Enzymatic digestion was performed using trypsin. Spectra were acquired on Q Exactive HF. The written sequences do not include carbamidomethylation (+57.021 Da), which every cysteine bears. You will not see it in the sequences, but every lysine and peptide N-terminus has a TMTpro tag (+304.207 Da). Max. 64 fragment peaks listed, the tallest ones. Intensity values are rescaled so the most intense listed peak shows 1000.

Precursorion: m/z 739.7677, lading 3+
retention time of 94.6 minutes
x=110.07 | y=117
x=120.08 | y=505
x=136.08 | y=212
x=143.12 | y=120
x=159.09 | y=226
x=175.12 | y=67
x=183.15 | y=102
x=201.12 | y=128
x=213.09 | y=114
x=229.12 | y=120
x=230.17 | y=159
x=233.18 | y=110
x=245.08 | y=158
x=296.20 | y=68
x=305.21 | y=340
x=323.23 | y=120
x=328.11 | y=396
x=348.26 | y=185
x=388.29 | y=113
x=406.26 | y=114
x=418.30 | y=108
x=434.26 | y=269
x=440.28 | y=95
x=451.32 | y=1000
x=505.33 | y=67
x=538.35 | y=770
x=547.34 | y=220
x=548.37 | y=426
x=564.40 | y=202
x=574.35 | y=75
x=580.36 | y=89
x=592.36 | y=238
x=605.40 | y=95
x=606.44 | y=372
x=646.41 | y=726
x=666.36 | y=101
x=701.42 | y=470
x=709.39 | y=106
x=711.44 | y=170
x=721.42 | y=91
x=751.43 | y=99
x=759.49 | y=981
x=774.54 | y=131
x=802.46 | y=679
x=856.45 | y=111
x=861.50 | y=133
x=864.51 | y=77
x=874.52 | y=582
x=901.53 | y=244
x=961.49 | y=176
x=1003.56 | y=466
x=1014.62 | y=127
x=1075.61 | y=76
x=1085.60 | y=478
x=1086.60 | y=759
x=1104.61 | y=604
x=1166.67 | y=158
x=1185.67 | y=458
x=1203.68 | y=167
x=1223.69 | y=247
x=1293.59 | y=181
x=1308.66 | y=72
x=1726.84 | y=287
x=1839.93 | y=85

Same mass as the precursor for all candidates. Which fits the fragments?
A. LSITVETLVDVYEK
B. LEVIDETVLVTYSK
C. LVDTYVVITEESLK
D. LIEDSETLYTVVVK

Selected: B, LEVIDETVLVTYSK.

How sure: confident, 99%
Marked peaks:
m/z 136.08: imm Y
m/z 201.12: int. TV
m/z 229.12: int. EV
m/z 245.08: int. DE
m/z 305.21: whole tag
m/z 418.30: b1
m/z 451.32: y1
m/z 538.35: y2
m/z 547.34: b2
m/z 646.41: b3
m/z 701.42: y3
m/z 759.49: b4
m/z 802.46: y4
m/z 874.52: b5
m/z 901.53: y5
m/z 1003.56: b6
m/z 1014.62: y6
m/z 1086.60: b7-H2O
m/z 1104.61: b7
m/z 1185.67: b8-H2O
m/z 1203.68: b8